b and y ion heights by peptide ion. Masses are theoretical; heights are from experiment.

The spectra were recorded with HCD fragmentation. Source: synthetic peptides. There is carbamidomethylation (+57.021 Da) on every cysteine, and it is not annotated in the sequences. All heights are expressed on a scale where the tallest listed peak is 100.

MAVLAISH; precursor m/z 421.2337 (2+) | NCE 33
156.077/65 "y(1)"
203.085/84 "b(2)"
243.109/100 "y(2)"
270.661/1 "y(5)++"
302.153/25 "b(3)"
356.193/26 "y(3)"
427.230/52 "y(4)"
540.314/52 "y(5)"
639.382/28 "y(6)"
710.420/18 "y(7)"

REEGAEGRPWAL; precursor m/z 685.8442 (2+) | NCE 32
132.102/6 "y(1)"
203.139/13 "y(2)"
286.151/15 "b(2)"
389.218/4 "y(3)"
415.194/42 "b(3)"
443.212/100 "b(8)++"
472.215/3 "b(4)"
486.271/37 "y(4)"
491.739/5 "b(9)++"
543.252/17 "b(5)"
584.778/15 "b(10)++"
620.297/35 "b(11)++"
672.295/80 "b(6)"
699.394/81 "y(6)"
729.316/15 "b(7)"
828.436/8 "y(7)"
885.417/17 "b(8)"
899.473/7 "y(8)"
956.495/49 "y(9)"
982.470/2 "b(9)"
1085.537/25 "y(10)"
1214.580/33 "y(11)"

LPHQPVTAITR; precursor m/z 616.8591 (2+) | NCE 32
175.119/6 "y(1)"
211.144/3 "b(2)"
276.167/1 "y(2)"
348.203/10 "b(3)"
389.251/1 "y(3)"
460.288/2 "y(4)"
476.262/7 "b(4)"
511.791/32 "y(9)++"
560.317/14 "y(10)++"
561.336/3 "y(5)"
660.404/2 "y(6)"
757.457/100 "y(7)"
885.515/22 "y(8)"
1022.574/11 "y(9)"

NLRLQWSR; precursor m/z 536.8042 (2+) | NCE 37
175.119/93 "y(1)"
228.134/21 "b(2)"
262.151/21 "y(2)"
384.235/28 "b(3)"
423.241/10 "y(6)++"
448.230/38 "y(3)"
479.783/10 "y(7)++"
497.319/10 "b(4)"
576.289/45 "y(4)"
625.378/55 "b(5)"
689.373/100 "y(5)"
811.457/28 "b(6)"
898.489/24 "b(7)"